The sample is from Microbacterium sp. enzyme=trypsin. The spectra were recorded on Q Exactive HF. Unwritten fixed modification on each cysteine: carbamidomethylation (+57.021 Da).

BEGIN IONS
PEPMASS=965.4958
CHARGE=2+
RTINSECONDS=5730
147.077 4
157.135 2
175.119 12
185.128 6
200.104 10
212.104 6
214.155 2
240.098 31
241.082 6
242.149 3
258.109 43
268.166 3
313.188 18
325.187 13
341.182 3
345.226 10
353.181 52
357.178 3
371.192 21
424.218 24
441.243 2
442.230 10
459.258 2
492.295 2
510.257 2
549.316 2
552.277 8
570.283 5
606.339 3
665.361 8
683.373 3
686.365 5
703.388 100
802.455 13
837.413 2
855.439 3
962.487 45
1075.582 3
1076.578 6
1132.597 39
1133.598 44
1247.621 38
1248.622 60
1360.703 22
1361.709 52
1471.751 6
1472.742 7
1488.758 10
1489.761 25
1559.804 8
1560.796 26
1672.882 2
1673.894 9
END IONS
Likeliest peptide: EQLAQLDGICVPGGFGIR
Assignment confidence: very strong, 99%
Formula: C84H136N24O26S | Mass error: -0.4 ppm | Intensity explained: 75% | Backbone bonds with an ion: 15 of 17 | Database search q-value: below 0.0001 | Precursor neutral mass: 1928.977 Da
Marked peaks:
175.12,y1+ +R
345.23,y3+ +GI
492.30,y4+ +F
549.32,y5+ +G
606.34,y6+ +G
703.39,y7+ +P
802.46,y8+ +V
962.49,y9+ +C
1075.58,y10+ +I
1132.60,y11+ +G
1247.62,y12+ +D
1360.70,y13+ +L
1488.76,y14+ +Q
1559.80,y15+ +A
1672.88,y16+ +L
258.11,b2+ +EQ
371.19,b3+ +L
442.23,b4+ +A
570.28,b5+ +Q
683.37,b6+ +L
686.37,y7-NH3+
1471.75,y14-NH3+
240.10,b2-H2O+
241.08,b2-NH3+
353.18,b3-H2O+
424.22,b4-H2O+
552.28,b5-H2O+
665.36,b6-H2O+
837.41,b8-H2O+
157.14,internal LA-CO
185.13,internal LA
200.10,internal AQ
212.10,internal PGG
214.16,internal QL-CO
242.15,internal QL
313.19,internal QLA
357.18,internal QLD
441.24,internal QLAQ
1133.60,y11+ isotope
1472.74,y14-NH3+ isotope